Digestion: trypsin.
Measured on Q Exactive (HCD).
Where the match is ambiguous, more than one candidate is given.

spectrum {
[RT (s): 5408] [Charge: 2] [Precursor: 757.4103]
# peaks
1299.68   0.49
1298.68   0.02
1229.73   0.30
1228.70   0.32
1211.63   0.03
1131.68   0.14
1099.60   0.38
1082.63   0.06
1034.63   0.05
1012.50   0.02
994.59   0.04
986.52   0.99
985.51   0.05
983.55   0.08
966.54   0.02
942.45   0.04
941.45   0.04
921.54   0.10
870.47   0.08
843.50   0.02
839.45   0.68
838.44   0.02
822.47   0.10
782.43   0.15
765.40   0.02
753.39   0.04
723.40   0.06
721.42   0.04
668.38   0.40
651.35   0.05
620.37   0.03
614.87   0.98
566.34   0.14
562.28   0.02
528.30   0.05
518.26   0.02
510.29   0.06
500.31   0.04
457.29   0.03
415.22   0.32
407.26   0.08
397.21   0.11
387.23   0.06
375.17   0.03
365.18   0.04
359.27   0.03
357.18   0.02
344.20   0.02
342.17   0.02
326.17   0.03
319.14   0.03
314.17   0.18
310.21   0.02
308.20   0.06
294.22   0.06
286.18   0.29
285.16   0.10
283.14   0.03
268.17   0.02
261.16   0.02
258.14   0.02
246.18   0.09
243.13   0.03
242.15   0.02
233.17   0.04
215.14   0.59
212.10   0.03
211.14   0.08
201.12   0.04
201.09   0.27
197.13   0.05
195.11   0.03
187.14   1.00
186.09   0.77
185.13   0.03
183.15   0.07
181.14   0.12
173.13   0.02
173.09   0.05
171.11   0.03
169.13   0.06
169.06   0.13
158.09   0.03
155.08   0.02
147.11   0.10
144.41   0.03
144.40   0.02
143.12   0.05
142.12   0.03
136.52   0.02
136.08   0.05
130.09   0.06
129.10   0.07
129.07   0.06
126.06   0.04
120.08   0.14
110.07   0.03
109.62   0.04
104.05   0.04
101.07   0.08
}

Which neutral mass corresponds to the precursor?
M = (m/z − 1.00728) × 2 = 1512.806 Da.

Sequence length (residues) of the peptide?
Residue count: 13.

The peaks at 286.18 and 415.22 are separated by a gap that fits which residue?
The peaks are 129.04 apart, matching glutamate (E) with residue mass 129.04.

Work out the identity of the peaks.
[(181.14, "y(1)"), (294.22, "y(2)"), (457.29, "y(3)"), (668.38, "y(5)"), (782.43, "y(6)"), (839.45, "y(7)"), (986.52, "y(8)"), (1099.60, "y(9)"), (1299.68, "y(11)"), (215.14, "b(2)"), (286.18, "b(3)"), (415.22, "b(4)"), (528.30, "b(5)"), (651.35, "y(5)-NH3"), (765.40, "y(6)-NH3"), (197.13, "b(2)-H2O"), (268.17, "b(3)-H2O"), (397.21, "b(4)-H2O"), (510.29, "b(5)-H2O"), (187.14, "a(2)"), (387.23, "a(4)"), (500.31, "a(5)"), (173.09, "AE-CO internal"), (185.13, "IA internal"), (201.09, "AE internal"), (212.10, "NP internal"), (233.17, "IF-CO internal"), (243.13, "EI internal"), (261.16, "IF internal"), (314.17, "IAE internal"), (319.14, "FGN internal"), (375.17, "PNY internal"), (120.08, "immonium F"), (136.08, "immonium Y")]

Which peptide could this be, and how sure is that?
TIAEIFGNPNYLR[+6.0201]
Assignment confidence: 99%

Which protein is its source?
26S proteasome non-ATPase regulatory subunit 5 (PSMD5, Q16401), residues 468 to 480.

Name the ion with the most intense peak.
m/z 187.14 is identified as a(2), representing the first 2 residues (TI), charge 1+, minus CO.